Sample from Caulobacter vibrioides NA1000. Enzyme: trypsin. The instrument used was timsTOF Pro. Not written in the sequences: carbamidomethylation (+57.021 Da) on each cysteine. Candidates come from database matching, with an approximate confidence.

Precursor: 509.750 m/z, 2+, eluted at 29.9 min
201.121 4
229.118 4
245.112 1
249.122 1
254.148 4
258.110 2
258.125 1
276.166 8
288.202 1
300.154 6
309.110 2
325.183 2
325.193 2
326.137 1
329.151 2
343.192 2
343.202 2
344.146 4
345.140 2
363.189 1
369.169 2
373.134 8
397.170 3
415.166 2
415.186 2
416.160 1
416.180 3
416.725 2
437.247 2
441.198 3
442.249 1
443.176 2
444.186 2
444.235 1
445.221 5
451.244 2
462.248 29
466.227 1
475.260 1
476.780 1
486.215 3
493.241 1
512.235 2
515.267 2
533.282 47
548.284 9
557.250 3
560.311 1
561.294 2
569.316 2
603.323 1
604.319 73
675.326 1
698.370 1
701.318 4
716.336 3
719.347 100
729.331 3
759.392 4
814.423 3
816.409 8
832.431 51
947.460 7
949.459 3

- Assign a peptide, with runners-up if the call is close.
  ADLDAAWTR - very high

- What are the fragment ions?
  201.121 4 int DL-CO
229.118 4 int DL
245.112 1 n/a
249.122 1 n/a
254.148 4 n/a
258.110 2 int DAA
258.125 1 int AW
276.166 8 y(2)
288.202 1 n/a
300.154 6 b(3)
309.110 2 n/a
325.183 2 n/a
325.193 2 n/a
326.137 1 n/a
329.151 2 n/a
343.192 2 n/a
343.202 2 n/a
344.146 4 int DLD
345.140 2 n/a
363.189 1 n/a
369.169 2 n/a
373.134 8 n/a
397.170 3 b(4)-H2O
415.166 2 n/a
415.186 2 b(4)
416.160 1 n/a
416.180 3 n/a
416.725 2 y(7) 2+
437.247 2 n/a
441.198 3 n/a
442.249 1 n/a
443.176 2 n/a
444.186 2 int DAAW
444.235 1 y(3)-H2O
445.221 5 y(3)-NH3
451.244 2 n/a
462.248 29 y(3)
466.227 1 n/a
475.260 1 n/a
476.780 1 n/a
486.215 3 b(5)
493.241 1 n/a
512.235 2 n/a
515.267 2 y(4)-H2O
533.282 47 y(4)
548.284 9 n/a
557.250 3 b(6)
560.311 1 n/a
561.294 2 n/a
569.316 2 n/a
603.323 1 n/a
604.319 73 y(5)
675.326 1 n/a
698.370 1 n/a
701.318 4 n/a
716.336 3 n/a
719.347 100 y(6)
729.331 3 n/a
759.392 4 n/a
814.423 3 y(7)-H2O
816.409 8 n/a
832.431 51 y(7)
947.460 7 y(8)
949.459 3 n/a

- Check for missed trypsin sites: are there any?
  None present.

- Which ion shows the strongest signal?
  The m/z 719.347 peak is y(6), meaning the last 6 residues (DAAWTR), charge 1+.